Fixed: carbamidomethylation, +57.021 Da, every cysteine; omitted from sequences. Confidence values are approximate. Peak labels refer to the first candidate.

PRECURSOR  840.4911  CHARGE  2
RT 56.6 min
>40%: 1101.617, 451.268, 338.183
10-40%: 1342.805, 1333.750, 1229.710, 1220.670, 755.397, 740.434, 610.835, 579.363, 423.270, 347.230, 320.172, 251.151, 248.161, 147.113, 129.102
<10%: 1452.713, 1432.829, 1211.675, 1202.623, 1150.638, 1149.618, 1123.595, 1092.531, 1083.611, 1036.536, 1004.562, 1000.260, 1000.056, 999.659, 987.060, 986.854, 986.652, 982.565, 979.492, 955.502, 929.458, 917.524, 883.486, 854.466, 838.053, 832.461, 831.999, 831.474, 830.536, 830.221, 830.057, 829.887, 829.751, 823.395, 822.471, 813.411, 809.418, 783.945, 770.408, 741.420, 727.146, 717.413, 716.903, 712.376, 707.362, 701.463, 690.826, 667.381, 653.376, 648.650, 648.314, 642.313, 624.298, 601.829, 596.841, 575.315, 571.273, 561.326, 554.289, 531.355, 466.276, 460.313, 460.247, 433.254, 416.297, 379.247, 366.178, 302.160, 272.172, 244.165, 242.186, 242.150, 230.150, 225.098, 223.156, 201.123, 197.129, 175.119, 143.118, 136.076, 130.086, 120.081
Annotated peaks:
- 147.113: y1 +K
- 248.161: y2 +T
- 347.230: y3 +V
- 460.313: y4 +I
- 531.355: y5 +A
- 701.463: y7 +GL
- 917.524: y9 +SE
- 1004.562: y10 +S
- 1101.617: y11 +P
- 1229.710: y12 +K
- 1342.805: y13 +L
- 740.434: y14(2+) +H
- 783.945: y15(2+) +S
- 201.123: b2 +LS
- 338.183: b3 +H
- 451.268: b4 +L
- 579.363: b5 +K
- 1036.536: b10
- 1149.618: b11 +L
- 575.315: b11(2+)
- 1220.670: b12 +A
- 610.835: b12(2+)
- 1333.750: b13 +I
- 667.381: b13(2+)
- 1432.829: b14 +V
- 716.903: b14(2+)
- 129.102: y1-H2O
- 130.086: y1-NH3
- 230.150: y2-H2O
- 1083.611: y11-H2O
- 320.172: b3-H2O
- 433.254: b4-H2O
- 832.461: b8-H2O
- 601.829: b12-H2O(2+)
- 423.270: a4
- 831.474: p-H2O(2+)
- 223.156: int HL-CO
- 225.098: int SH
- 242.150: int GLA
- 242.186: int LK
- 251.151: int HL
- 379.247: int HLK
- 466.276: int SHLK
- 571.273: int PSSEGL
Peptide call: LSHLKPSSEGLAIVTK, 99%
Modifications: none; Formula: C75H130N20O23; Monoisotopic mass: 1678.9618 Da; Intensity explained: 72%; Bonds covered: 14 of 15; Protein match: RNA-binding protein RO60 (RO60, P10155); Position in protein: 185-200; Organism: Homo sapiens; Precursor neutral mass: 1678.968 Da

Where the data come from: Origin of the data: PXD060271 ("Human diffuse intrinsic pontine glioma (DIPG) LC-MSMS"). Material from Homo sapiens was analysed. Conditions of this sample: material: cells; extract: anti-Flag immunoprecipitation. The peptides come from proteins digested with trypsin. Mass spectrometer Q Exactive HF, fragmentation HCD.